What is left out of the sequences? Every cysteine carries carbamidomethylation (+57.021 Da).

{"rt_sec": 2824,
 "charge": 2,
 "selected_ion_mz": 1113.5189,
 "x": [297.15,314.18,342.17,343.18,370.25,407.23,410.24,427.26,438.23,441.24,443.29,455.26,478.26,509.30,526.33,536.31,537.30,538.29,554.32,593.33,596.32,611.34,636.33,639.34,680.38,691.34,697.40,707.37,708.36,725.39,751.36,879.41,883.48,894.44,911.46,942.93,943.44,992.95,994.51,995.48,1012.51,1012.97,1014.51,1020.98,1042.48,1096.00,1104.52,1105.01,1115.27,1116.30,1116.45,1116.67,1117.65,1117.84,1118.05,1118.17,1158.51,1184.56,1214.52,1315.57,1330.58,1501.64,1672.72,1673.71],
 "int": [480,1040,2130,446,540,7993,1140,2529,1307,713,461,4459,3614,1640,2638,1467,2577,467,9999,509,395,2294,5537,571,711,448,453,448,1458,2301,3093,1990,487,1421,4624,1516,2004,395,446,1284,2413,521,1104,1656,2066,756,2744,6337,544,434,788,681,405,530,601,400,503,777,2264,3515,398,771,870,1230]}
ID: GQGVLVGNWTGDYQDGTAPYK
Match probability: 99%
Modifications: none
Error: -7.0 ppm
Matched intensity: 83%
Measured neutral mass: 2225.023 Da
Order taken from the database: G1-Q2, G3-V4, G11-D12, G16-T17, P19-K21
What each peak is: a4+ at 314.18; b4+ at 342.17; y3+ at 407.23; a5+ at 427.26; b5-NH3+ at 438.23; b5+ at 455.26; y4+ at 478.26; a6+ at 526.33; b6-H2O+ at 536.31; b6-NH3+ at 537.30; b6+ at 554.32; b7-H2O+ at 593.33; b7+ at 611.34; y6+ at 636.33; b8-H2O+ at 707.37; b8-NH3+ at 708.36; b8+ at 725.39; y7+ at 751.36; y8+ at 879.41; b9-NH3+ at 894.44; b9+ at 911.46; y17++ at 942.93; y17++ M+1 at 943.44; b10-NH3+ at 995.48; b10+ at 1012.51; y19++ at 1020.98; y9+ at 1042.48; p-H2O++ at 1104.52; p-NH3++ at 1105.01; b12+ at 1184.56; y11+ at 1214.52; y12+ at 1315.57; b13-NH3+ at 1330.58; y13+ at 1501.64

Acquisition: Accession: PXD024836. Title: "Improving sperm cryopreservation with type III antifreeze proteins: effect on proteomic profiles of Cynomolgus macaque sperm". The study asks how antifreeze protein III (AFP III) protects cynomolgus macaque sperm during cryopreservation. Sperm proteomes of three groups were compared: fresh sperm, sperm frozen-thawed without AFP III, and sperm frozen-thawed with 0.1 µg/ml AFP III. Sample details: organism: Macaca fascicularis; material: sperm. The digestion used trypsin. Instrument of acquisition: timsTOF Pro.